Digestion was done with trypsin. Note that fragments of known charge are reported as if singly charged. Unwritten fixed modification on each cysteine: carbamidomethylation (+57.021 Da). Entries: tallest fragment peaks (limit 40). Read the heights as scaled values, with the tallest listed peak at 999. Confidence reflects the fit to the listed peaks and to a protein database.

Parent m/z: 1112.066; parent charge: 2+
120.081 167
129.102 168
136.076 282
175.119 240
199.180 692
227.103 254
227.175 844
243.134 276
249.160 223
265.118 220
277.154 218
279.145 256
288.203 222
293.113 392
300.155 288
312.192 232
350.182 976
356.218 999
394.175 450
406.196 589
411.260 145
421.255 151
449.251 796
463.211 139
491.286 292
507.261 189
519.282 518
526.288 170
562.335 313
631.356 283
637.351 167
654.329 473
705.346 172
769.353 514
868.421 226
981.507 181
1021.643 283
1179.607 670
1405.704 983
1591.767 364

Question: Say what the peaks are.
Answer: 120.081 imm(F); 129.102 y1-H2O+; 136.076 imm(Y); 199.180 a2+; 227.103 int(EP); 227.175 b2+; 243.134 int(IE); 249.160 int(YI-CO); 265.118 int(EY-CO); 277.154 int(YI); 293.113 int(EY); 300.155 int(IGE); 312.192 int(PTL); 356.218 b3+; 394.175 y3+; 406.196 int(IEY); 411.260 int(PTLV); 491.286 a4+; 507.261 y4+; 519.282 b4+; 526.288 int(PTLVD); 637.351 int(PEPTLV); 654.329 y5+; 769.353 y6+; 868.421 y7+; 981.507 y8+; 1179.607 y10+; 1405.704 y12+; 1591.767 y14+

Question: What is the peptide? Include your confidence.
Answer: IIEYIGEPEPTLVDFICSK [0.99]

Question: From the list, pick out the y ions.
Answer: y3, y4, y5, y6, y7, y8, y10, y12 and y14.

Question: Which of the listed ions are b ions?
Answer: b2, b3 and b4.

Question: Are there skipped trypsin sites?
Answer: No missed cleavages.